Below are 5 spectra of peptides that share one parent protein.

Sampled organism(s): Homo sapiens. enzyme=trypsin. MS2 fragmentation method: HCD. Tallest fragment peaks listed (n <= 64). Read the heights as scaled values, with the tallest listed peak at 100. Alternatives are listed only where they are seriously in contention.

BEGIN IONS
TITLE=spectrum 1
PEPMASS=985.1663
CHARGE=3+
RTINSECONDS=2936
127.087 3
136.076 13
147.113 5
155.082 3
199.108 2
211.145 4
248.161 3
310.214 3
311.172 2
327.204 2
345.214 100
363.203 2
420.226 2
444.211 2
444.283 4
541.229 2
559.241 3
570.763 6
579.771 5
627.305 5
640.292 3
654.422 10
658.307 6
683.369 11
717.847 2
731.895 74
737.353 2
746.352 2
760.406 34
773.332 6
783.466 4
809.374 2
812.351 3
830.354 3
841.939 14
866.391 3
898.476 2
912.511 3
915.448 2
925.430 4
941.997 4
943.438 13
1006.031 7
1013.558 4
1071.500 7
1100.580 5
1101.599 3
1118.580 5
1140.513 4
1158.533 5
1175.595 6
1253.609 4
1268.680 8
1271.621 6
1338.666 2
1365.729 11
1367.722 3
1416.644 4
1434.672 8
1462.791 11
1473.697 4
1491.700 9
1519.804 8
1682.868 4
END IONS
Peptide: LSQDDVN(deam)GIQSLYGPPPASTEEPLVPTK - 0.99
Annotated peaks: 127.087 GP-CO internal | 136.076 immonium Y | 147.113 y1 | 155.082 GP internal | 199.108 PT internal | 211.145 PL internal | 248.161 y2 | 310.214 PLV internal | 311.172 b3-H2O | 327.204 y3-H2O | 345.214 y3 | 363.203 PPPA internal | 444.211 b4 | 444.283 y4 | 541.229 b5-H2O | 559.241 b5 | 640.292 b6-H2O | 654.422 y6 | 658.307 b6 | 683.369 y13^2 | 731.895 y14^2 | 760.406 y15^2 | 773.332 b7 | 783.466 y7 | 812.351 b8-H2O | 830.354 b8 | 841.939 y16^2 | 898.476 y17^2 | 912.511 y8 | 915.448 a9 | 925.430 b9-H2O | 941.997 y18^2 | 943.438 b9 | 1006.031 y19^2 | 1013.558 y9 | 1071.500 b10 | 1100.580 y10 | 1140.513 b11-H2O | 1158.533 b11 | 1253.609 b12-H2O | 1268.680 y12 | 1271.621 b12 | 1365.729 y13 | 1434.672 b13 | 1462.791 y14 | 1473.697 b14-H2O | 1491.700 b14 | 1519.804 y15 | 1682.868 y16

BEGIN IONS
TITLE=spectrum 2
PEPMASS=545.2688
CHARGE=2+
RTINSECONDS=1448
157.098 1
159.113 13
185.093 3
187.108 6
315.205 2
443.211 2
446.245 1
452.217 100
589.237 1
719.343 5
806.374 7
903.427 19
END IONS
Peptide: SVPSGSEMPAK - 0.99
Annotated peaks: 157.098 PS-CO internal | 159.113 a2 | 185.093 PS internal | 187.108 b2 | 315.205 y3 | 443.211 y9-H2O^2 | 446.245 y4 | 452.217 y9^2 | 719.343 y7 | 806.374 y8 | 903.427 y9

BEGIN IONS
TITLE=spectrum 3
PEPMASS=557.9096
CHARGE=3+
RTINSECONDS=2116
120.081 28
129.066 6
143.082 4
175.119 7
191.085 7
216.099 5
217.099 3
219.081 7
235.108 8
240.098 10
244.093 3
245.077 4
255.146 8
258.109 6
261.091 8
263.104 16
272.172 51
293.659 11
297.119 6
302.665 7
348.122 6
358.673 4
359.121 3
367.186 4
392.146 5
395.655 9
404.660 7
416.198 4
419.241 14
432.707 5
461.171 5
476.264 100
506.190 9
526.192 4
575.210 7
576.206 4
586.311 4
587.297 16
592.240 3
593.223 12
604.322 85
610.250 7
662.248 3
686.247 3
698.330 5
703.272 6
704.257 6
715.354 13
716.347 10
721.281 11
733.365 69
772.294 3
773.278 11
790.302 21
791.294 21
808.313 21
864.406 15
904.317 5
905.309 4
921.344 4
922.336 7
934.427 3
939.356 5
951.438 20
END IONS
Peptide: FDENSQSMEQGFPR - 0.99
Annotated peaks: 120.081 immonium F | 175.119 y1 | 191.085 SM-CO internal | 216.099 SQ internal | 219.081 SM internal | 235.108 a2 | 240.098 EQ-H2O internal | 244.093 EN internal | 245.077 DE internal | 255.146 y2-NH3 | 258.109 EQ internal | 261.091 ME internal | 263.104 b2 | 272.172 y2 | 302.665 y5^2 | 348.122 SME internal | 358.673 y6-NH3^2 | 359.121 DEN internal | 367.186 y6^2 | 392.146 b3 | 419.241 y3 | 432.707 y7^2 | 476.264 y4 | 506.190 b4 | 575.210 b5-H2O | 587.297 y5-NH3 | 593.223 b5 | 604.322 y5 | 703.272 b6-H2O | 704.257 b6-NH3 | 715.354 y6-H2O | 721.281 b6 | 733.365 y6 | 790.302 b7-H2O | 791.294 b7-NH3 | 808.313 b7 | 864.406 y7 | 921.344 b8-H2O | 922.336 b8-NH3 | 939.356 b8 | 951.438 y8

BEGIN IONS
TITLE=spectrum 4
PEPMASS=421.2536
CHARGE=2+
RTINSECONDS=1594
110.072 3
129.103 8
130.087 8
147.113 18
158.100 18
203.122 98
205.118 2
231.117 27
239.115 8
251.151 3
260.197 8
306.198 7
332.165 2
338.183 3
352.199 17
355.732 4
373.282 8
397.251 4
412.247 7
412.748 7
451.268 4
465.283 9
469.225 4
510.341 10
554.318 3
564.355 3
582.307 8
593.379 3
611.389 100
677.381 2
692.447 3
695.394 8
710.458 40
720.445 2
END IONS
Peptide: MVTHILK - 0.99
Annotated peaks: 110.072 immonium H | 129.103 y1-H2O | 130.087 y1-NH3 | 147.113 y1 | 203.122 a2 | 231.117 b2 | 239.115 TH internal | 251.151 HI internal | 260.197 y2 | 306.198 y5^2 | 332.165 b3 | 338.183 VTH internal | 352.199 THI internal | 355.732 y6^2 | 373.282 y3 | 412.247 precursor-H2O^2 | 412.748 precursor-H2O^2 M+1 | 451.268 VTHI internal | 465.283 THIL internal | 469.225 b4 | 510.341 y4 | 554.318 a5 | 582.307 b5 | 593.379 y5-H2O | 611.389 y5 | 677.381 b6-H2O | 692.447 y6-H2O | 695.394 b6 | 710.458 y6

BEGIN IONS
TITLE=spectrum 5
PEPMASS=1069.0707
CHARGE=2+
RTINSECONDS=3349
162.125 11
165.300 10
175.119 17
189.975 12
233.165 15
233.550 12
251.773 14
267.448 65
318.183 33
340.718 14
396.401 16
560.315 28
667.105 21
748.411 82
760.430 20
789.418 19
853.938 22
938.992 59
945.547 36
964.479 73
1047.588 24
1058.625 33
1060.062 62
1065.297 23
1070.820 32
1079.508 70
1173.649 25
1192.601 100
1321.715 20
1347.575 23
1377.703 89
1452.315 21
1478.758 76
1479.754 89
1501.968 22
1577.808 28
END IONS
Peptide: FLGLEVTGKLDTDTLEVMR - 0.99
Annotated peaks: 175.119 y1 | 233.165 a2 | 318.183 b3 | 560.315 b5 | 748.411 y6 | 760.430 b7 | 789.418 y14^2 | 853.938 y15^2 | 938.992 y17^2 | 945.547 b9 | 964.479 y8 | 1058.625 b10 | 1060.062 precursor-H2O^2 | 1079.508 y9 | 1173.649 b11 | 1192.601 y10 | 1377.703 y12 | 1478.758 y13 | 1479.754 y13 M+1 | 1577.808 y14

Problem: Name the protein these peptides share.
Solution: Stromelysin-2 (MMP10, P09238).

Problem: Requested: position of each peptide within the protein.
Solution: FLGLEVTGKLDTDTLEVMR (69-87), LSQDDVNGIQSLYGPPPASTEEPLVPTK (250-277), SVPSGSEMPAK (278-288), FDENSQSMEQGFPR (410-423), MVTHILK (463-469).

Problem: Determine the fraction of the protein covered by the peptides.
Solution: covered=79; length=476 residues; coverage=17%